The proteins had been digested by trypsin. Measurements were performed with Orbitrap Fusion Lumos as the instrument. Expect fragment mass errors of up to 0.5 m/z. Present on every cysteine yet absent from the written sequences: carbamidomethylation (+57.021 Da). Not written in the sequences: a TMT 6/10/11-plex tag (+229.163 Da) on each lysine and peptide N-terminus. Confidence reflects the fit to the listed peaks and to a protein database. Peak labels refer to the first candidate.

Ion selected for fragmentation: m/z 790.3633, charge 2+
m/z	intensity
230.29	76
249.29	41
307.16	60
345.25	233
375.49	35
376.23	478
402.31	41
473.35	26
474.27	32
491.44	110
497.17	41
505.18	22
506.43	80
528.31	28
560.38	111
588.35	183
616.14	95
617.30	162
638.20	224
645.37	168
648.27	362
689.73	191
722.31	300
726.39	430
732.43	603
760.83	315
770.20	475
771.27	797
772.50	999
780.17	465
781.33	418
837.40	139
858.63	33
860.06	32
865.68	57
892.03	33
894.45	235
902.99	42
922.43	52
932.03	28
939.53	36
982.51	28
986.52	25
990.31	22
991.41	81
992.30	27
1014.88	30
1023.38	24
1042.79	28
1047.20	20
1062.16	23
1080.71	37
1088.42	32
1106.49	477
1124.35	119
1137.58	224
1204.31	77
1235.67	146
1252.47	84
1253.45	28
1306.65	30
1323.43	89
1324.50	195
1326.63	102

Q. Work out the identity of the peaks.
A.
m/z 376.23: y1
m/z 1106.49: b9-H3PO4
m/z 894.45: y7-H3PO4
m/z 345.25: b1
m/z 1137.58: y9-H3PO4
m/z 588.35: b3
m/z 645.37: b4
m/z 617.30: y4-H3PO4 or a4
m/z 1235.67: y9
m/z 837.40: y6-H3PO4
m/z 560.38: a3 or y3-H3PO4
m/z 491.44: y2
m/z 991.41: b8-H3PO4
m/z 922.43: b7
m/z 402.31: b2
m/z 1080.71: y8-H3PO4
m/z 474.27: y2-NH3
m/z 992.30: b8-H3PO4 13C
m/z 473.35: y2-H2O

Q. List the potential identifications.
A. DGWGGYGS[+79.9663]DK
Posterior probability: 0.99

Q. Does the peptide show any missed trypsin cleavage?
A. It has none.

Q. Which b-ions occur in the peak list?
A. b1, b2, b3, b4 and b7.

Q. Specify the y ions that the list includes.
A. y1, y2 and y9.